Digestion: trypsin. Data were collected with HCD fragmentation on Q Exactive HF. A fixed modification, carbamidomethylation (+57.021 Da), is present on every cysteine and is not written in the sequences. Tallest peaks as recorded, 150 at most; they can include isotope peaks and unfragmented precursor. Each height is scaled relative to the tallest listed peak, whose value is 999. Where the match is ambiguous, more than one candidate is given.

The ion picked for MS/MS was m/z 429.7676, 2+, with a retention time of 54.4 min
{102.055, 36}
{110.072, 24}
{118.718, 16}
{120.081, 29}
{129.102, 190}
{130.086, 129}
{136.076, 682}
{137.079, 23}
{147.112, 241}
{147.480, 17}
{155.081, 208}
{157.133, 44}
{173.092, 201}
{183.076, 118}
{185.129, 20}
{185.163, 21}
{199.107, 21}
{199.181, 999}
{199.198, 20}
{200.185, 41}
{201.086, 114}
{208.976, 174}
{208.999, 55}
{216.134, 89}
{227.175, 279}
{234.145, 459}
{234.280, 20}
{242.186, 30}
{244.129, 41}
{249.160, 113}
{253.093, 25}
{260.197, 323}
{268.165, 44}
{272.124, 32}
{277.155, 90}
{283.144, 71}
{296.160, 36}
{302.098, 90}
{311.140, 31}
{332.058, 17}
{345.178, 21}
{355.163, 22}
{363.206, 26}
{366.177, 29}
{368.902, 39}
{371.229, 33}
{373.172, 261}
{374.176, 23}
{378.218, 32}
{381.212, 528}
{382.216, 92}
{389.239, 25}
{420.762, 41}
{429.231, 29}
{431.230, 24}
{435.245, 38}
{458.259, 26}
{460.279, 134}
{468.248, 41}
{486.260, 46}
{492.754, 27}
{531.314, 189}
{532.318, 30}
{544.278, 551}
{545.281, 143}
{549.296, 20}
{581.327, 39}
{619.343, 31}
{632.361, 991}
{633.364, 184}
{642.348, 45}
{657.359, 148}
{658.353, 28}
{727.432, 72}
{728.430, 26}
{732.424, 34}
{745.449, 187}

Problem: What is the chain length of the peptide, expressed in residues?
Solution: 8 amino acid residues.

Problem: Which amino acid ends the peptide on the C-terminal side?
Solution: That is lysine (K).

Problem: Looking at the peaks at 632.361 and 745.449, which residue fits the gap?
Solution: A residue mass of 113.084, that of leucine or isoleucine (L/I), matches the observed gap of 113.088.

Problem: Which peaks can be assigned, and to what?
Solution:
ion	m/z
y1	147.112
y2	260.197
y3	389.239
y4	460.279
y5	531.314
y6	632.361
y7	745.449
b2	227.175
y1-H2O	129.102
y1-NH3	130.086
y2-H2O	242.186
y3-H2O	371.229
y7-H2O	727.432
b6-H2O	581.327
a2	199.181
p-H2O²⁺	420.762
internal-TA-H2O	155.081
internal-TA	173.092
internal-AE-H2O	183.076
internal-AE	201.086
internal-TAA	244.129
internal-AAE	272.124
internal-TAAE	373.172
imm(E)	102.055
a2 M+1	200.185
internal-TAAE M+1	374.176
y5 M+1	532.318
y6 M+1	633.364
y7-H2O M+1	728.430

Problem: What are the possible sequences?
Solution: LLTAAEIK [99%]

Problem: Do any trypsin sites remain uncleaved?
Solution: No, none.

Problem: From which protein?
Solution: Tyrosine--tRNA ligase (tyrS, A0A3S6QMR2, Liquorilactobacillus hordei), residues 326 to 333.

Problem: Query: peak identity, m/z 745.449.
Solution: The signal at m/z 745.449 corresponds to y7, namely the last 7 residues (LTAAEIK), charge 1+.